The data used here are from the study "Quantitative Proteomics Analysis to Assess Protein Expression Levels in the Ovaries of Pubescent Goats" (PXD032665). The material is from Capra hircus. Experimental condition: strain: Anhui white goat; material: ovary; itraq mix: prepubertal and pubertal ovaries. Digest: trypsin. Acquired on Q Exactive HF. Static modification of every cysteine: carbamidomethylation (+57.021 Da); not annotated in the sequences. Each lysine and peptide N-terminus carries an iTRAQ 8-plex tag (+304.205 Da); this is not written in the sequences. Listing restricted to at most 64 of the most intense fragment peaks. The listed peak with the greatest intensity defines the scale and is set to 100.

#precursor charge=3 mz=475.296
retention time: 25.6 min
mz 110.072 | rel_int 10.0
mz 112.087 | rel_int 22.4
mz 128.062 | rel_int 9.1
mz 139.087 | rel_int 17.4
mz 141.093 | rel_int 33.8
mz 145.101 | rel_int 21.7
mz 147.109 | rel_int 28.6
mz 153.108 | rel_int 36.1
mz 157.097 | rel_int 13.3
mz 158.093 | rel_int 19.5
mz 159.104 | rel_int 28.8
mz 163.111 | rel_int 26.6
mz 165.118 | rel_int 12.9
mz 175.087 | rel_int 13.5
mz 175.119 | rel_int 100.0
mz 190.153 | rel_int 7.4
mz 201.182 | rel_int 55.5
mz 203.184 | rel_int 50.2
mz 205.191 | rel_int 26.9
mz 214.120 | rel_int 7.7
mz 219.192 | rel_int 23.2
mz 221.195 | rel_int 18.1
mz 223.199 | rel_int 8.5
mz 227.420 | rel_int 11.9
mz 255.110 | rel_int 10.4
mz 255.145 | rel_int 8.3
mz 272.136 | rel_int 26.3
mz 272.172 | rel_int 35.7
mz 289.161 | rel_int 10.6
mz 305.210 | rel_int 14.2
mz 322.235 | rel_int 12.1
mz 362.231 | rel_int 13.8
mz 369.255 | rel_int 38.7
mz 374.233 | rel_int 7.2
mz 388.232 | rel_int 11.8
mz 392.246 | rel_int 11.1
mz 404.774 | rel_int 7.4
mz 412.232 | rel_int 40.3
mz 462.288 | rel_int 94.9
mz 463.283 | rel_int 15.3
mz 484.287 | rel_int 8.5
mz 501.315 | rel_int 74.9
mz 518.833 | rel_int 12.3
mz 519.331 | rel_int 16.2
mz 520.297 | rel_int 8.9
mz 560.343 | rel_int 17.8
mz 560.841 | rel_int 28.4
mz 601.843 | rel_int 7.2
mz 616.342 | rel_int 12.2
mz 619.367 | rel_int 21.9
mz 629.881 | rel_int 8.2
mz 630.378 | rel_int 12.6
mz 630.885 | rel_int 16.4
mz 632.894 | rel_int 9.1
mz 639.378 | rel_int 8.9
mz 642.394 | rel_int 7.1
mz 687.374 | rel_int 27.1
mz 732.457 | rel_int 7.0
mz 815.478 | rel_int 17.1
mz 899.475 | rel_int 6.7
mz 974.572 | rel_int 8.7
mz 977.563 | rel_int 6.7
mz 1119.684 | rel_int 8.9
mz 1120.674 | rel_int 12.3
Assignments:
112.087 → immonium R-NH3
158.093 → y(1)-NH3
175.119 → y(1)
272.136 → y(2)-NH3
289.161 → y(2)
305.210 → tag ion
369.255 → b(1)++
388.232 → y(3)
404.774 → b(2)++
462.288 → b(3)++
484.287 → y(4)-NH3
501.315 → y(4)
518.833 → b(4)++
616.342 → y(5)
687.374 → y(6)
Interpretation: KADLVNR
Conf.: 0.99
Matched intensity: 36% | Bond coverage: 6 of 6 | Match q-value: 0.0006 | Measured neutral mass: 1422.866 Da | Order taken from the database: none